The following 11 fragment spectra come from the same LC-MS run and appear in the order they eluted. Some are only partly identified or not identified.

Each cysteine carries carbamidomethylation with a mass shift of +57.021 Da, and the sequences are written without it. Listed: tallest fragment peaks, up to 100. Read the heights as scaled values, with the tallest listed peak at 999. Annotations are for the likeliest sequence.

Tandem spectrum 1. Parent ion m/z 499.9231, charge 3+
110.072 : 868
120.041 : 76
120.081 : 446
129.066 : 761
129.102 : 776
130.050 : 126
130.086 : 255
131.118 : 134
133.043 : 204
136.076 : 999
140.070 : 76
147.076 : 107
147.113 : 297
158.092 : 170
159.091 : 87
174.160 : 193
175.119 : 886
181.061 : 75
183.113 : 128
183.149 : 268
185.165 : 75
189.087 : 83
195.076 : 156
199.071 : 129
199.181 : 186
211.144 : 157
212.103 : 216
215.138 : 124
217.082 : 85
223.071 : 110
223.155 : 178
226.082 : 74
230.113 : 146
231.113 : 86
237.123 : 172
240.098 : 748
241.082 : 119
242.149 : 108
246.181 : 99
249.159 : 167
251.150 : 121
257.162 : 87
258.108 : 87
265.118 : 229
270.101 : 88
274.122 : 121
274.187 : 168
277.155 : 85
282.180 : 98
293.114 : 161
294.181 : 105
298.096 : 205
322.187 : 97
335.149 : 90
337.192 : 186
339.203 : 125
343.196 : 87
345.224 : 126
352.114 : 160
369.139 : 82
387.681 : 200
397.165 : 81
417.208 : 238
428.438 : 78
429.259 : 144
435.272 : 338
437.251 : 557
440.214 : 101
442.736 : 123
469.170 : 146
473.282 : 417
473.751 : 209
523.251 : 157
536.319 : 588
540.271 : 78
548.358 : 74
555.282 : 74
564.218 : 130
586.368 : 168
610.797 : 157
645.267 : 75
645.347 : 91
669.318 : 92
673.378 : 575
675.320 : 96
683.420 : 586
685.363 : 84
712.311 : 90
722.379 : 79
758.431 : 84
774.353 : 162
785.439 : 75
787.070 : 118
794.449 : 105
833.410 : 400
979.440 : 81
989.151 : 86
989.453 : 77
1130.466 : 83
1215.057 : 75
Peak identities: none
Match: no peptide assigned

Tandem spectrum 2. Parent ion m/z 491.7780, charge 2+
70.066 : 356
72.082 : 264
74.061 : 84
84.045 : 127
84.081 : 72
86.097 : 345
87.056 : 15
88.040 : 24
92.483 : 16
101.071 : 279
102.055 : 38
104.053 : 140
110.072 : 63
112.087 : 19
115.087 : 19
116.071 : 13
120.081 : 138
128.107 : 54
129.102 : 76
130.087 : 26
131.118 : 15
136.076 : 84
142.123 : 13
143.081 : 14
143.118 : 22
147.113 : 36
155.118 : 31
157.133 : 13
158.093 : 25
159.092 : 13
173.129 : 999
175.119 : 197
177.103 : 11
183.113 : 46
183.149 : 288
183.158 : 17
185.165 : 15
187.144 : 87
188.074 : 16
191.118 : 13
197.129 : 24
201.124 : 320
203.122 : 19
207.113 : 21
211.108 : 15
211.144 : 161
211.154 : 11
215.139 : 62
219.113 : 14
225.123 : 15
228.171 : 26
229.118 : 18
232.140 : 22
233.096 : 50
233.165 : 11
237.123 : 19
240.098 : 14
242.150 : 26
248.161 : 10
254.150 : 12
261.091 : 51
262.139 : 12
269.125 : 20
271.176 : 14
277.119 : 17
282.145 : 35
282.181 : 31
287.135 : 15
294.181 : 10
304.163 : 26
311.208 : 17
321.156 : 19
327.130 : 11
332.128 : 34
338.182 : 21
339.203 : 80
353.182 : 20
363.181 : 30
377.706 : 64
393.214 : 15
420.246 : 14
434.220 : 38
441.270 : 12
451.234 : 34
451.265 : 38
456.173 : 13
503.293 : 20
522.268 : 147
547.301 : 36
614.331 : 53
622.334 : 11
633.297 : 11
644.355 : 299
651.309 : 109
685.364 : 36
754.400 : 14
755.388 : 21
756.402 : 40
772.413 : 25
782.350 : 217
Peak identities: none
Match: no reliable match

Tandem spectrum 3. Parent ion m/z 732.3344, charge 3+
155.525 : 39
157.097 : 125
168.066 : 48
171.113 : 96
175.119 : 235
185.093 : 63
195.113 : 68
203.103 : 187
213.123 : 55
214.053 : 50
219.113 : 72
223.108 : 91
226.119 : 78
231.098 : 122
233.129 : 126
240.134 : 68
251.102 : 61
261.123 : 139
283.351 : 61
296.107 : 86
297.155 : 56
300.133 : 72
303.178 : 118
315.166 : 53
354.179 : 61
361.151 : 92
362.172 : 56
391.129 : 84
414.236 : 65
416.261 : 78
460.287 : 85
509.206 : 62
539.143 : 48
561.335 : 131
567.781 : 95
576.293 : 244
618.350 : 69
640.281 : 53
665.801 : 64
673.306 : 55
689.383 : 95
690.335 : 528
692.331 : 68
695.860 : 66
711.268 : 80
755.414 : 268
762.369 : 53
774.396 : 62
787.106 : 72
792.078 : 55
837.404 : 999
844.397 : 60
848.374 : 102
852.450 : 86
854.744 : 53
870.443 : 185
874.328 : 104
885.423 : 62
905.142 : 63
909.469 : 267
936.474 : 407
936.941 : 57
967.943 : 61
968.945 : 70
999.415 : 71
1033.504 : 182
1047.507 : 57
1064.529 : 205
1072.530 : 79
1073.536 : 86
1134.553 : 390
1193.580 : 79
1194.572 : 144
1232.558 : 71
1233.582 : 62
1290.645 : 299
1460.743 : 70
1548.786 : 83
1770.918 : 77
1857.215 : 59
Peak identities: none
Match: unassigned

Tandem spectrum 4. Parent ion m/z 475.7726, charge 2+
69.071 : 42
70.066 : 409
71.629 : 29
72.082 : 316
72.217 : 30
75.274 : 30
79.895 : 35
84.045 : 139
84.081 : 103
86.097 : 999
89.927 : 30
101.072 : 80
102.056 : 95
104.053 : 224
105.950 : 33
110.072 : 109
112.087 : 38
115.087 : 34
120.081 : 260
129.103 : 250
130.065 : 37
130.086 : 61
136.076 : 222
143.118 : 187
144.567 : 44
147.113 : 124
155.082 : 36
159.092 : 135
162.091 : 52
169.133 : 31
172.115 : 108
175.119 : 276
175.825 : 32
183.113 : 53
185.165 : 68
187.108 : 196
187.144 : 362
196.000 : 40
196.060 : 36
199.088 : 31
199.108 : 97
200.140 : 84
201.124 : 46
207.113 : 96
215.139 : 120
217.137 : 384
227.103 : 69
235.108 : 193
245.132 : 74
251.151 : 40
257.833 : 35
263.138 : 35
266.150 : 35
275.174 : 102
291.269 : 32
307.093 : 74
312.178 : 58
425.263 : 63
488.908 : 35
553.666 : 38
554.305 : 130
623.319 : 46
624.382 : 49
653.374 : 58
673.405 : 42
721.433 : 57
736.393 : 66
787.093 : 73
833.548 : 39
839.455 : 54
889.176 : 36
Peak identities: none
Match: unknown

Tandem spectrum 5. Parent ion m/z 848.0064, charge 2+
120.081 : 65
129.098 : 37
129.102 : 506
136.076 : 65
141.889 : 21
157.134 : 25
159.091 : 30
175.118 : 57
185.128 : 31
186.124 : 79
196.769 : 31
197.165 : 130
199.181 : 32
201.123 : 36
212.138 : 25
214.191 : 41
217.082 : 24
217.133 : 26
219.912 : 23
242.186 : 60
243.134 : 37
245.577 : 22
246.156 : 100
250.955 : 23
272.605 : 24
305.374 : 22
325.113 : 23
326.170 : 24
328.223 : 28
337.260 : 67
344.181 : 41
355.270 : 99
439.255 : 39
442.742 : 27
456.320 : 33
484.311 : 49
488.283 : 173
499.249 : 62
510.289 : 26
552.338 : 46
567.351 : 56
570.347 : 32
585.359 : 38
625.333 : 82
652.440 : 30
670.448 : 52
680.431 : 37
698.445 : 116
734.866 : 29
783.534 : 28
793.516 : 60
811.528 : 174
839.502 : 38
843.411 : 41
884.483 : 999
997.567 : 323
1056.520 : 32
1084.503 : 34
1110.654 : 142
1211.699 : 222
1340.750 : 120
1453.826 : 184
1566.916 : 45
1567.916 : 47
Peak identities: none
Match: unassigned

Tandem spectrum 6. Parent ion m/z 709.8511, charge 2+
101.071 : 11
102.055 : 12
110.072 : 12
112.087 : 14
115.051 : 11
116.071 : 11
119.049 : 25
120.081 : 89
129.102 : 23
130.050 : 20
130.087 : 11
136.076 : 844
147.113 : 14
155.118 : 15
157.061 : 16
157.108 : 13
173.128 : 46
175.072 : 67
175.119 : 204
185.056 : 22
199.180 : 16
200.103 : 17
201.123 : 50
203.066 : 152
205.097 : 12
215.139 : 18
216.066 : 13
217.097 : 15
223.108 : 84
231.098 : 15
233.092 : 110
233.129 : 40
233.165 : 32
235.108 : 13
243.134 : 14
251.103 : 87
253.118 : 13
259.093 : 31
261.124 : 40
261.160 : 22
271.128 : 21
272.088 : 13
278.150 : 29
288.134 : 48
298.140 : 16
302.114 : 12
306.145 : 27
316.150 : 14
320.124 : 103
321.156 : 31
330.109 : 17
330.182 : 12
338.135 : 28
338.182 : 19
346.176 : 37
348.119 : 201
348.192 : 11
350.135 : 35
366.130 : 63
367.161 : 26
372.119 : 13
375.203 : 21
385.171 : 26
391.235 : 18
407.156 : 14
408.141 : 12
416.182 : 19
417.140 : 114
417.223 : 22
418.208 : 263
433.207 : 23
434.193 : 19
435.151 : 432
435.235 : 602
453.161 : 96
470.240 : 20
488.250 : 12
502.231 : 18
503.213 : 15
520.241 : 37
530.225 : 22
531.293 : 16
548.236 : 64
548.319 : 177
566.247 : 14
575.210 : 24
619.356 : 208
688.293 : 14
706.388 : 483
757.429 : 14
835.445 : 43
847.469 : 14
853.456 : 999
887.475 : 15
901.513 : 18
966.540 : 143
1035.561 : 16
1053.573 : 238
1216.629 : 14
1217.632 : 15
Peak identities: none
Match: not identified

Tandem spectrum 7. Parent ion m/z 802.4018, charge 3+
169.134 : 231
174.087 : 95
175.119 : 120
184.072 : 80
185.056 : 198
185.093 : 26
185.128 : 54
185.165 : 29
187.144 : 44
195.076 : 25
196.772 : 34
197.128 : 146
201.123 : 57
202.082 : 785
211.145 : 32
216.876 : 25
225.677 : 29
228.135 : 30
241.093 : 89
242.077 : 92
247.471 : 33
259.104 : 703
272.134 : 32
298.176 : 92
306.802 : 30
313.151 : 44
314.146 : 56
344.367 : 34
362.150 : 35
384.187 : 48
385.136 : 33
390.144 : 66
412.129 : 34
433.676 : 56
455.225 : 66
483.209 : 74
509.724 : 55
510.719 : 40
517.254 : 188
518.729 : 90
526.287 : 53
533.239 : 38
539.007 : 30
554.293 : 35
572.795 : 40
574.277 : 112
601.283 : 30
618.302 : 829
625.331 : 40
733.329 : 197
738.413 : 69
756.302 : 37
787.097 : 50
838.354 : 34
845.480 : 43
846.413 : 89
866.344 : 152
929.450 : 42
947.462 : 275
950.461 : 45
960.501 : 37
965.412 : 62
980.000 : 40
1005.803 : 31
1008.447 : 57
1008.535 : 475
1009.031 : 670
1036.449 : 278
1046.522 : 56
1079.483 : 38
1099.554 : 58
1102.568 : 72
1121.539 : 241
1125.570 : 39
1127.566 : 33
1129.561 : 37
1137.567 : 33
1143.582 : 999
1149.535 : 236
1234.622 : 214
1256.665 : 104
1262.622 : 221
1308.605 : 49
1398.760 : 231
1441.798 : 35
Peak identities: none
Match: no peptide assigned

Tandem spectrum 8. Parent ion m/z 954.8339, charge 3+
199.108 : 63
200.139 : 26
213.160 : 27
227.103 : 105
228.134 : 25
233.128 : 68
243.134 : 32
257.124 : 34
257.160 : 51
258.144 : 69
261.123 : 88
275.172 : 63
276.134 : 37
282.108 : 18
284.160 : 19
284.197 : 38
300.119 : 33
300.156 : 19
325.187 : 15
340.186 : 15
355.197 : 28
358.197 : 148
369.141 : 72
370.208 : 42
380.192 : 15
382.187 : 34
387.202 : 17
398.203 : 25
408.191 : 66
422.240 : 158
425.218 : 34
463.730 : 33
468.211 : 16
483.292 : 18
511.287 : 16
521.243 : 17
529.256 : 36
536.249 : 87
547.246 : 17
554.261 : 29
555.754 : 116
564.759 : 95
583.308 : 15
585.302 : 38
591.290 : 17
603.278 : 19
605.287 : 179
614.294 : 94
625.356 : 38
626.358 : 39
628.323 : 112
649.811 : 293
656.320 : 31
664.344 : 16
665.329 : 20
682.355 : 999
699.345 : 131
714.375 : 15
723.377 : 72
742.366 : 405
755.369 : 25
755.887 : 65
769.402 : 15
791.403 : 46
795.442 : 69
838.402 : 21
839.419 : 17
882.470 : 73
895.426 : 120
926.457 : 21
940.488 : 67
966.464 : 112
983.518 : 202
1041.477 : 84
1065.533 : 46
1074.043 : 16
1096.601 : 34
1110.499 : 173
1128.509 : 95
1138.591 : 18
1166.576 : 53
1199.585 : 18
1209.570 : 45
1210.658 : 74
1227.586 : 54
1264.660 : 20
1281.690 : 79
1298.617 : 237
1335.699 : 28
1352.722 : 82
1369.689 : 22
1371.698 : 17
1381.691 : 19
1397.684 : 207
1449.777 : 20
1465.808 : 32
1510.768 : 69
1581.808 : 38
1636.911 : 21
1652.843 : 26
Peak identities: none
Match: no peptide assigned

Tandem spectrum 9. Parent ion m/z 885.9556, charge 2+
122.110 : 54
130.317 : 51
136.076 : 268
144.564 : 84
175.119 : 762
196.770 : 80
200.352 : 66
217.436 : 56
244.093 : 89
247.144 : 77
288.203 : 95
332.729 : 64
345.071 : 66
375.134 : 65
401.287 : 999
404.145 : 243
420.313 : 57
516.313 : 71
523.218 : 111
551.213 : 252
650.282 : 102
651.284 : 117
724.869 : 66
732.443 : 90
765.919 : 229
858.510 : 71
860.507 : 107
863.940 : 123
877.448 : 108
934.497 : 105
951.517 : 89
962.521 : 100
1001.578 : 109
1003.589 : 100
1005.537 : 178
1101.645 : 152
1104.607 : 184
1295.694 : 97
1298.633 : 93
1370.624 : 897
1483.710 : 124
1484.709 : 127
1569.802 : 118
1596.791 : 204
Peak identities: none
Match: not identified

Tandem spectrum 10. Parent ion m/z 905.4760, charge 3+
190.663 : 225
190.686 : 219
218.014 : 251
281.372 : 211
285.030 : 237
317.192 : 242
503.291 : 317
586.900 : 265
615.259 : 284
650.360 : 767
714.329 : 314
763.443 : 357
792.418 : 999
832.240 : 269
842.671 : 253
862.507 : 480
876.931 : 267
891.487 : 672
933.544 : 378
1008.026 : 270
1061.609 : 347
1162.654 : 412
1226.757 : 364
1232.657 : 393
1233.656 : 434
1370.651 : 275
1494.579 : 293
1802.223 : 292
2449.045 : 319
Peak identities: none
Match: no peptide assigned

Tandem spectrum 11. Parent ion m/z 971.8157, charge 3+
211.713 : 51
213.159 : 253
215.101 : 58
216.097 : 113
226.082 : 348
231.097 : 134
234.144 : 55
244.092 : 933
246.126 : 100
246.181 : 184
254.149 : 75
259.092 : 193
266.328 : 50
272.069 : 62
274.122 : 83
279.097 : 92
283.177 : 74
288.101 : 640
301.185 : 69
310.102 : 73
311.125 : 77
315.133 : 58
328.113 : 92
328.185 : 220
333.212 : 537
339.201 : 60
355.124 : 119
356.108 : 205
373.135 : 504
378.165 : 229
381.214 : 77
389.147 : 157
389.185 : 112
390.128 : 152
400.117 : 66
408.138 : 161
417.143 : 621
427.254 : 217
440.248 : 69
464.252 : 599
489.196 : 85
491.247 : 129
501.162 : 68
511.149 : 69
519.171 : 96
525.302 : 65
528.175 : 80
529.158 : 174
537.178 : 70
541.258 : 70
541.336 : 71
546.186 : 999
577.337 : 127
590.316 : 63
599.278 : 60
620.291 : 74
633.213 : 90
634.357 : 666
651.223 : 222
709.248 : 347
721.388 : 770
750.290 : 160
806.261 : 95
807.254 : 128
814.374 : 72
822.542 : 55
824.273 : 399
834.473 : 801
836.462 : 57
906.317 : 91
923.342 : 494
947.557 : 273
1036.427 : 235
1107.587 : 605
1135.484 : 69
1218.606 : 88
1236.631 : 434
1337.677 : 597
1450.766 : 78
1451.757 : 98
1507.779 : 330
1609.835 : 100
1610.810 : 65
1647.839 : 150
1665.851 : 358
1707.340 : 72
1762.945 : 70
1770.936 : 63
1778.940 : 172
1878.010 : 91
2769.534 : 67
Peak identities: none
Match: not identified

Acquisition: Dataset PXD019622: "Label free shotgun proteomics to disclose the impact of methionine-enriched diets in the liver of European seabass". The sample originates from Dicentrarchus labrax. Peptides were generated by digestion with trypsin. The spectra were recorded on Q Exactive.